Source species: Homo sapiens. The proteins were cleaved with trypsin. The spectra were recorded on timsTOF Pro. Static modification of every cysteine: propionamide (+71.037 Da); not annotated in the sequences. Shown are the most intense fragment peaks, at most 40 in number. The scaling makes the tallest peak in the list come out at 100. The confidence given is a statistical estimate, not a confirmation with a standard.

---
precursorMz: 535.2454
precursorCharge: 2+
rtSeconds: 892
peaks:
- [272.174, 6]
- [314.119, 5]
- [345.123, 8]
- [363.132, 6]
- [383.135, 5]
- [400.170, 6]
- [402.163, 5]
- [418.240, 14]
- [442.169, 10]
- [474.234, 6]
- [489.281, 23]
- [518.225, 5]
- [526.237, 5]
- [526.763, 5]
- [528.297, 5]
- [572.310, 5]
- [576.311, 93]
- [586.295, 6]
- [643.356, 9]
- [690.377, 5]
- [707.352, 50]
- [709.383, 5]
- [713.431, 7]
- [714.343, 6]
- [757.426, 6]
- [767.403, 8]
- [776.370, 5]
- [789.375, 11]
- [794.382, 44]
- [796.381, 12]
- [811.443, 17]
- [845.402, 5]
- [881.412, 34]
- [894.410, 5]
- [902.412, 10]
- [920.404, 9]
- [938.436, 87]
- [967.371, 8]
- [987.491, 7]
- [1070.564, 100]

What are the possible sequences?
1. MGSSMSAATAR: almost certain

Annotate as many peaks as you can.
345.123 b4-H2O; 363.132 b4; 418.240 y4; 489.281 y5; 526.237 precursor-H2O 2+; 576.311 y6; 707.352 y7; 776.370 y8-H2O; 794.382 y8; 881.412 y9; 938.436 y10

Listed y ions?
y4, y5, y6, y7, y8, y9 and y10.